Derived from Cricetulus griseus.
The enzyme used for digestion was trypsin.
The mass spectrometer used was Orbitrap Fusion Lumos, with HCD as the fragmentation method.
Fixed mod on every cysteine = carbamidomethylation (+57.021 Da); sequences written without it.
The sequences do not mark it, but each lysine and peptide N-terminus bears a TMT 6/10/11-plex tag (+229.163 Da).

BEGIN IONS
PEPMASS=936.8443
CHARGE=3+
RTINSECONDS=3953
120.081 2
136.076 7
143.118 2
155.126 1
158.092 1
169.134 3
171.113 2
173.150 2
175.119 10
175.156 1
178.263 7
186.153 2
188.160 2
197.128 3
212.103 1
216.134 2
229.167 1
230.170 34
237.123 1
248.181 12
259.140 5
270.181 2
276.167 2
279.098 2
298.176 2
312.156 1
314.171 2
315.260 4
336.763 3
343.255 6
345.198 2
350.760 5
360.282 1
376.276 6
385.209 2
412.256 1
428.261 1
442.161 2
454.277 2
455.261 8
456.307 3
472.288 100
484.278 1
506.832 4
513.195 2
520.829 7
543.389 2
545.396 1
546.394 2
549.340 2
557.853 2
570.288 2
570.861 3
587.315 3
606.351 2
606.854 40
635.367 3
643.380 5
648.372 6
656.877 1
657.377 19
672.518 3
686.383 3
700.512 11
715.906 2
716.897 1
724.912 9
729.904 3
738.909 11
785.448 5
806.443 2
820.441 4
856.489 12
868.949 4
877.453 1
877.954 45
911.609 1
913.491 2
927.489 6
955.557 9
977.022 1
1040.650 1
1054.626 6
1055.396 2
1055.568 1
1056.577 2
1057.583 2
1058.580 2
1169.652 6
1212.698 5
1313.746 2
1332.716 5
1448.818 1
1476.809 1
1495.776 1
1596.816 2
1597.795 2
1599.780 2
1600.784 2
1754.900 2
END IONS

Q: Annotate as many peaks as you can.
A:
m/z 175.119: y1 +R
m/z 276.167: y2 +T
m/z 472.288: y4 +PV
m/z 587.315: y5 +D
m/z 686.383: y6 +V
m/z 785.448: y7 +V
m/z 856.489: y8 +A
m/z 955.557: y9 +V
m/z 1054.626: y10 +V
m/z 1169.652: y11 +D
m/z 1332.716: y12 +Y
m/z 1495.776: y13 +Y
m/z 1596.816: y14 +T
m/z 343.255: b1 +L
m/z 700.512: b2 +K
m/z 350.760: b2^2
m/z 911.609: b4 +PN
m/z 456.307: b4^2
m/z 1040.650: b5 +E
m/z 520.829: b5^2
m/z 549.340: b6^2 +G
m/z 1212.698: b7 +D
m/z 606.854: b7^2
m/z 1313.746: b8 +T
m/z 657.377: b8^2
m/z 1476.809: b9 +Y
m/z 738.909: b9^2
m/z 820.441: b10^2 +Y
m/z 1754.900: b11 +D
m/z 877.954: b11^2
m/z 927.489: b12^2 +V
m/z 977.022: b13^2 +V
m/z 158.092: y1-NH3
m/z 259.140: y2-NH3
m/z 454.277: y4-H2O
m/z 455.261: y4-NH3
m/z 570.288: y5-NH3
m/z 648.372: b8-H2O^2
m/z 729.904: b9-H2O^2
m/z 868.949: b11-H2O^2
m/z 315.260: a1
m/z 672.518: a2
m/z 1448.818: a9
m/z 143.118: internal VA-CO
m/z 169.134: internal PV-CO
m/z 171.113: internal VA
m/z 197.128: internal PV
m/z 212.103: internal PN
m/z 270.181: internal VVA
m/z 279.098: internal YD
m/z 298.176: internal PVT
m/z 312.156: internal VDP
m/z 314.171: internal DVV
m/z 385.209: internal DVVA
m/z 442.161: internal YYD
m/z 513.195: internal PNEGD
m/z 136.076: Y immonium
m/z 230.170: tag ion

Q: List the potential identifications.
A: LKPNEGDTYYDVVAVVDPVTR
Confidence in the match: 0.99
Could also be: nothing close

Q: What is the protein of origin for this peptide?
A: UDP-glucose:glycoprotein glucosyltransferase 1 (Uggt1, A0A9J7EYJ7), residues 988 to 1008; number of other genes with the same peptide: 1.

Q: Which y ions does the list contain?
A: y1, y2, y4, y5, y6, y7, y8, y9, y10, y11, y12, y13 and y14.